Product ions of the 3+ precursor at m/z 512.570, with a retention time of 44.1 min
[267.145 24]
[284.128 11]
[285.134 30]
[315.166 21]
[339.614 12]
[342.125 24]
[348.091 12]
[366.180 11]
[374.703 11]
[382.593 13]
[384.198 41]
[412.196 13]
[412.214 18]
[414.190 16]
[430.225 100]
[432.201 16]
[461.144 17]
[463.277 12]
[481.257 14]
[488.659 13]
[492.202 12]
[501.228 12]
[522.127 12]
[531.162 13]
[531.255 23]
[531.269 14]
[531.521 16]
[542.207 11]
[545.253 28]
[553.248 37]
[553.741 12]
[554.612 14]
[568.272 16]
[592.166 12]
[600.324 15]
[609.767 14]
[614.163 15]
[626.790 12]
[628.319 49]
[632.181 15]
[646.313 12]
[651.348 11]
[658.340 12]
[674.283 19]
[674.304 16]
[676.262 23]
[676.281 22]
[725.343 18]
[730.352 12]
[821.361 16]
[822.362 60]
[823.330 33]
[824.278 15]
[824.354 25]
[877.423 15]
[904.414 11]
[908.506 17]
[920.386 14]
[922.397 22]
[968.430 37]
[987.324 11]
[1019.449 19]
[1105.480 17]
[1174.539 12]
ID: SPVFHFFEDPEGK
Match confidence: 99%
Lower-ranked matches: none found
Elemental formula: C73H98N16O21
Calculated monoisotopic mass: 1534.7092 Da
Backbone bonds with an ion: 7 of 12
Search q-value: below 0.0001
Measured neutral mass: 1534.688 Da
Order not fixed by the main ion series: S1-V3, P10-K13
Peaks accounted for:
y3-H2O: 315.17
internal EDP: 342.13
internal VFH: 384.20
y4-H2O: 412.21
y4: 430.23
internal FHF: 432.20
internal VFHF: 531.27
y5: 545.25
y9^2: 553.25
b9^2: 553.74
y10^2: 626.79
internal PVFHF: 628.32
y6: 674.30
y7: 821.36
y8: 968.43
y9: 1105.48

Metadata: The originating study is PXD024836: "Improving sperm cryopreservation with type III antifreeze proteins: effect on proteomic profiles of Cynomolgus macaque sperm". The sample: organism: Macaca fascicularis; material: sperm. Proteolytic enzyme: trypsin. Mass spectrometer: timsTOF Pro.